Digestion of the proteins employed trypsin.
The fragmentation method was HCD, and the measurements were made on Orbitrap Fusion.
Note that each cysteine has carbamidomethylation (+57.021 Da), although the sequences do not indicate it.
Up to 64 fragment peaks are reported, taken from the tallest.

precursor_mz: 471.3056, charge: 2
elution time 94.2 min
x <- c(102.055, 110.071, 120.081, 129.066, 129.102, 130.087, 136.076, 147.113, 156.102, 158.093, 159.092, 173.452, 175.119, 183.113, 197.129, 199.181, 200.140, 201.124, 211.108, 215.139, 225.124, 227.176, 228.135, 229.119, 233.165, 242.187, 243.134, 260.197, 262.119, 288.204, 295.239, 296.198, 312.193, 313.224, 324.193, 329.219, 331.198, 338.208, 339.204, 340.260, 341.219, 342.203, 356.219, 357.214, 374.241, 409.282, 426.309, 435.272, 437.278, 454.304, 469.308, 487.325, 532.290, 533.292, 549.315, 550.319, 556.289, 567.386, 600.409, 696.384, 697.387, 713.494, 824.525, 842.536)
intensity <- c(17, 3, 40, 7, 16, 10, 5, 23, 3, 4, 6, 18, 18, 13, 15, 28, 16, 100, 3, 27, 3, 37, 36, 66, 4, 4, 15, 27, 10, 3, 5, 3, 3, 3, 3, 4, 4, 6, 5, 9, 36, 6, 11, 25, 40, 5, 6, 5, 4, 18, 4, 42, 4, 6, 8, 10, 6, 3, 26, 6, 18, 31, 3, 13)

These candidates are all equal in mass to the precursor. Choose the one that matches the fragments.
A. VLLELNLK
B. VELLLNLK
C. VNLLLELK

B, VELLLNLK.

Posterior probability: 0.99
Fragment annotation:
147.11 y1
260.20 y2
374.24 y3
487.33 y4
600.41 y5
713.49 y6
842.54 y7
229.12 b2
342.20 b3
129.10 y1-H2O
130.09 y1-NH3
242.19 y2-H2O
357.21 y3-NH3
824.53 y7-H2O
211.11 b2-H2O
324.19 b3-H2O
437.28 b4-H2O
201.12 a2
199.18 int. LL-CO
200.14 int. LN-CO
215.14 int. EL-CO
225.12 int. EL-H2O
227.18 int. LL
228.14 int. LN
243.13 int. EL
338.21 int. ELL-H2O
340.26 int. LLL
341.22 int. LLN
356.22 int. ELL
454.30 int. LLLN
102.06 E immonium